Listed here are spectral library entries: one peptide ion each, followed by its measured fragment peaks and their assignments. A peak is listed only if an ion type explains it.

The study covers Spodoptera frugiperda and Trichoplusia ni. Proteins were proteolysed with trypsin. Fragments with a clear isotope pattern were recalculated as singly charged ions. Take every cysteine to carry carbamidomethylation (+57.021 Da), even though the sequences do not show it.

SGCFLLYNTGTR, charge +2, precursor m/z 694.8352
120.081 14 imm. F
133.043 22 imm. C(cam)
136.076 6 imm. Y
175.118 14 y(1)
305.091 36 b(3)
434.151 5 b(4)-H2O
434.232 5 y(4)
534.276 5 y(9)-NH3^2
548.278 17 y(5)
711.342 75 y(6)
824.428 100 y(7)
937.509 64 y(8)
1084.579 51 y(9)
Certainty: confident

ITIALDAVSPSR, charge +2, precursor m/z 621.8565
157.133 5 internal-IA-CO
175.119 6 y(1)
185.128 8 internal-IA
187.144 16 a(2)
197.129 8 b(2)-H2O
215.138 33 b(2)
286.177 16 internal-TIA
310.213 24 b(3)-H2O
328.221 4 b(3)
359.205 6 y(3)
399.263 7 b(4)
446.235 31 y(4)
545.303 14 y(5)
616.343 32 y(6)
731.372 79 y(7)
844.453 65 y(8)
915.489 100 y(9)
1028.570 55 y(10)
1129.624 14 y(11)
Certainty: confident

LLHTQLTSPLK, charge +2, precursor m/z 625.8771
129.102 16 y(1)-H2O
130.086 6 y(1)-NH3
147.113 24 y(1)
199.181 14 a(2)
251.150 4 internal-LH
260.200 3 y(2)
357.250 18 y(3)
364.235 16 b(3)
444.290 5 y(4)
560.332 5 y(10)-H2O^2
658.413 5 y(6)
786.475 16 y(7)
876.484 8 b(8)-H2O
887.521 50 y(8)
894.513 10 b(8)
1006.568 47 y(9)-H2O
1024.580 100 y(9)
1104.644 4 b(10)
1137.658 11 y(10)
Certainty: confident

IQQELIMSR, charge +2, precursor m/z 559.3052
175.119 4 y(1)
214.156 2 a(2)
225.124 10 b(2)-NH3
242.150 20 b(2)
262.152 4 y(2)
371.194 2 internal-QEL
393.191 13 y(3)
482.225 4 b(4)-NH3
506.276 15 y(4)
619.360 20 y(5)
730.397 4 y(6)-H2O
748.405 30 y(6)
858.450 2 y(7)-H2O
859.437 9 y(7)-NH3
876.463 100 y(7)
986.512 29 y(8)-H2O
1004.520 9 y(8)
Certainty: confident